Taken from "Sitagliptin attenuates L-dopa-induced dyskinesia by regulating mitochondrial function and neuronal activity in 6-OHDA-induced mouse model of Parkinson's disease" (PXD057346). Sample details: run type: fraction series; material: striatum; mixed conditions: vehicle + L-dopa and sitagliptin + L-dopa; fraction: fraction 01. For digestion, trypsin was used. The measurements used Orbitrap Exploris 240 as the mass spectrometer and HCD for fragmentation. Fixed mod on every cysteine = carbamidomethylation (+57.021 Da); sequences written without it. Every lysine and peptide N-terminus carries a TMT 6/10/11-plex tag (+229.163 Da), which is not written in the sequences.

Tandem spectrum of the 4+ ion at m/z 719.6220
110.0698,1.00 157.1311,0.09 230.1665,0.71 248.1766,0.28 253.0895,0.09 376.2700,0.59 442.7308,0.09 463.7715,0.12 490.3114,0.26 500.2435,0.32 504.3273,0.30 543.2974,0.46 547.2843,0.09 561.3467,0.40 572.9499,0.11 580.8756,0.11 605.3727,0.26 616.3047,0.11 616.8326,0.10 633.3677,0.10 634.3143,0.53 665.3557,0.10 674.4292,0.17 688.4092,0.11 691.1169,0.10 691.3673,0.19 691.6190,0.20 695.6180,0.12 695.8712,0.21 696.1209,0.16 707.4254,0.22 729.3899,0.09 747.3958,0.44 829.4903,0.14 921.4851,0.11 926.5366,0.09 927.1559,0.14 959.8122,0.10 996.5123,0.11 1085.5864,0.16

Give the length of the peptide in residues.
Its length is 19 residues.

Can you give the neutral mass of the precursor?
The value is 2874.459 Da, the product of (m/z − 1.00728) and 4.

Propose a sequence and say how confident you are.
{"ESTSIHDMNDKLENELANK": "near certain"}

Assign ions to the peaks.
110.0698 = imm H | 230.1665 = cleaved tag | 253.0895 = internal HD | 376.2700 = y1 | 442.7308 = b6^2 | 490.3114 = y2 | 500.2435 = b7^2 | 547.2843 = b3 | 561.3467 = y3 | 572.9499 = b11^3 | 616.3047 = b4-18 | 634.3143 = b4 | 674.4292 = y4 | 729.3899 = b5-18 | 747.3958 = b5 | 996.5123 = y13^2

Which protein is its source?
Liprin-alpha-2 (Ppfia2, Q8BSS9), residues 353 to 371.

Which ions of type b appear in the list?
b3, b4, b5, b6, b7 and b11.